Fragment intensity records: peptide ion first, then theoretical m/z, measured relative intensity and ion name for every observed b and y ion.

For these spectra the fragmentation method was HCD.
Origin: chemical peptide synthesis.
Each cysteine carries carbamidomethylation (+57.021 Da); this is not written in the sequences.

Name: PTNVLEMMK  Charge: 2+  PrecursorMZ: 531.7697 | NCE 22
m=147.113;h=12 [y1] m=199.108;h=46 [b2] m=278.153;h=9 [y2] m=313.151;h=16 [b3]
m=409.194;h=16 [y3] m=412.219;h=24 [b4] m=483.243;h=2 [y8²⁺] m=525.303;h=11 [b5]
m=538.236;h=18 [y4] m=651.320;h=46 [y5] m=654.346;h=11 [b6] m=750.389;h=20 [y6]
m=785.386;h=10 [b7] m=864.432;h=100 [y7] m=916.427;h=6 [b8] m=965.479;h=67 [y8]

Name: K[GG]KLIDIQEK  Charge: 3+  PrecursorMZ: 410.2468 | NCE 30
m=147.113;h=20 [y1] m=202.611;h=2 [y3²⁺] m=259.153;h=10 [y4²⁺] m=276.155;h=29 [y2]
m=299.208;h=1 [b4²⁺] m=316.666;h=3 [y5²⁺] m=356.721;h=2 [b5²⁺] m=371.240;h=10 [b2]
m=373.208;h=4 [y6²⁺] m=404.214;h=42 [y3] m=484.324;h=15 [b3] m=493.798;h=13 [y8²⁺]
m=517.298;h=54 [y4] m=597.408;h=1 [b4] m=632.325;h=100 [y5] m=712.435;h=5 [b5]
m=745.409;h=23 [y6] m=825.519;h=1 [b6] m=858.493;h=26 [y7] m=986.588;h=10 [y8]

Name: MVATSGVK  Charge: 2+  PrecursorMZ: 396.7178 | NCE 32
m=147.113;h=22 [y1] m=231.116;h=26 [b2] m=246.181;h=11 [y2] m=302.153;h=1 [b3]
m=303.203;h=18 [y3] m=390.235;h=26 [y4] m=491.282;h=21 [y5] m=562.320;h=100 [y6]
m=646.323;h=11 [b7] m=661.388;h=29 [y7]

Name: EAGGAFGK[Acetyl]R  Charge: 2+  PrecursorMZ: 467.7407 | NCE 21
m=175.119;h=8 [y1] m=201.087;h=14 [b2] m=275.161;h=6 [y4²⁺] m=310.679;h=7 [y5²⁺]
m=315.130;h=2 [b4] m=339.190;h=4 [y6²⁺] m=345.224;h=6 [y2] m=367.701;h=24 [y7²⁺]
m=386.167;h=6 [b5] m=402.246;h=84 [y3] m=533.235;h=3 [b6] m=549.314;h=100 [y4]
m=620.352;h=20 [y5] m=677.373;h=11 [y6] m=734.394;h=47 [y7] m=805.432;h=3 [y8]

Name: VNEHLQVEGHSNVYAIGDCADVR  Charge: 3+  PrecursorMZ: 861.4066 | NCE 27
m=175.119;h=6 [y1] m=214.119;h=6 [b2] m=274.187;h=60 [y2] m=453.211;h=6 [y8²⁺]
m=480.220;h=14 [b4] m=572.281;h=17 [b10²⁺] m=593.304;h=20 [b5] m=615.797;h=23 [b11²⁺]
m=620.282;h=20 [y5] m=672.818;h=63 [b12²⁺] m=721.363;h=9 [b6] m=722.352;h=100 [b13²⁺]
m=735.309;h=11 [y6] m=788.862;h=3 [y14²⁺] m=792.331;h=83 [y7] m=803.884;h=46 [b14²⁺]
m=817.373;h=11 [y15²⁺] m=820.431;h=9 [b7] m=839.403;h=77 [b15²⁺] m=881.894;h=6 [y16²⁺]
m=895.945;h=23 [b16²⁺] m=905.415;h=46 [y8] m=924.455;h=6 [b17²⁺] m=931.429;h=6 [y17²⁺]
m=949.474;h=9 [b8] m=976.452;h=54 [y9] m=981.969;h=6 [b18²⁺] m=995.458;h=11 [y18²⁺]
m=1006.495;h=6 [b9] m=1052.000;h=14 [y19²⁺] m=1120.529;h=6 [y20²⁺] m=1139.515;h=57 [y10]
m=1143.554;h=6 [b10] m=1155.016;h=14 [b21²⁺] m=1238.583;h=9 [y11] m=1352.626;h=9 [y12]
m=1439.658;h=9 [y13]

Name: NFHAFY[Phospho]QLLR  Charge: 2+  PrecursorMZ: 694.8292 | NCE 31
m=175.119;h=22 [y1] m=288.203;h=4 [y2] m=399.178;h=35 [b3] m=470.215;h=9 [b4]
m=564.273;h=100 [y8²⁺] m=637.808;h=14 [y9²⁺] m=772.375;h=11 [y5] m=919.444;h=50 [y6]
m=990.481;h=87 [y7] m=1127.540;h=18 [y8]

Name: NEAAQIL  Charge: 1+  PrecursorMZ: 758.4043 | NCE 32
m=132.102;h=11 [y1] m=244.093;h=90 [b2] m=245.186;h=6 [y2] m=315.130;h=100 [b3]
m=373.245;h=4 [y3] m=386.167;h=56 [b4] m=514.226;h=32 [b5] m=627.310;h=10 [b6]

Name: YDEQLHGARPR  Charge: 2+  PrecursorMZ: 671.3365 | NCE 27
m=175.119;h=2 [y1] m=272.172;h=8 [y2] m=347.199;h=4 [y6²⁺] m=467.770;h=16 [y8²⁺]
m=532.291;h=100 [y9²⁺] m=536.199;h=3 [b4] m=556.331;h=4 [y5] m=589.805;h=2 [y10²⁺]
m=693.390;h=5 [y6] m=786.342;h=2 [b6] m=806.474;h=2 [y7] m=914.400;h=2 [b8]
m=1070.501;h=5 [b9]

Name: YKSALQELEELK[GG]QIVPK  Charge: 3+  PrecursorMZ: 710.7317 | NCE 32
m=147.113;h=17 [y1] m=244.166;h=100 [y2] m=292.166;h=14 [b2] m=343.234;h=16 [y3]
m=456.318;h=4 [y4] m=467.256;h=6 [b8²⁺] m=563.319;h=3 [b5] m=584.377;h=15 [y5]
m=691.377;h=8 [b6] m=773.909;h=4 [b12²⁺] m=820.420;h=17 [b7] m=826.515;h=20 [y6]
m=837.938;h=4 [b13²⁺] m=894.481;h=7 [b14²⁺] m=933.504;h=8 [b8] m=939.599;h=8 [y7]
m=1062.547;h=11 [b9] m=1068.641;h=11 [y8] m=1191.589;h=9 [b10] m=1197.684;h=13 [y9]
m=1304.673;h=9 [b11] m=1310.768;h=7 [y10] m=1439.810;h=4 [y11]

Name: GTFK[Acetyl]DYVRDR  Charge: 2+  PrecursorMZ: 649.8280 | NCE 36
m=159.076;h=9 [b2] m=175.119;h=100 [y1] m=290.146;h=18 [y2] m=354.693;h=95 [y5²⁺]
m=412.206;h=11 [y6²⁺] m=476.250;h=4 [b4] m=497.259;h=11 [y7²⁺] m=570.793;h=24 [y8²⁺]
m=591.277;h=3 [b5] m=621.317;h=14 [y9²⁺] m=708.379;h=16 [y5] m=823.406;h=9 [y6]
m=1009.510;h=10 [b8] m=1124.537;h=52 [b9]

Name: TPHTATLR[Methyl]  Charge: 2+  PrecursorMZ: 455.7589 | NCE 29
m=189.135;h=9 [y1] m=199.108;h=5 [b2] m=336.167;h=5 [b3] m=356.709;h=100 [y6²⁺]
m=361.695;h=2 [b7²⁺] m=403.266;h=4 [y3] m=405.235;h=18 [y7²⁺] m=474.303;h=23 [y4]
m=575.351;h=51 [y5] m=712.410;h=23 [y6]

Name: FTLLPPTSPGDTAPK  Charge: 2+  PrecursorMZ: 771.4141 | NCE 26
m=244.166;h=2 [y2] m=249.123;h=5 [b2] m=362.207;h=24 [b3] m=416.250;h=3 [y4]
m=475.292;h=10 [b4] m=485.746;h=2 [y10²⁺] m=534.272;h=87 [y11²⁺] m=590.814;h=3 [y12²⁺]
m=685.352;h=3 [y7] m=772.384;h=1 [y8] m=873.431;h=2 [y9] m=970.484;h=8 [y10]
m=1067.537;h=100 [y11] m=1180.621;h=3 [y12]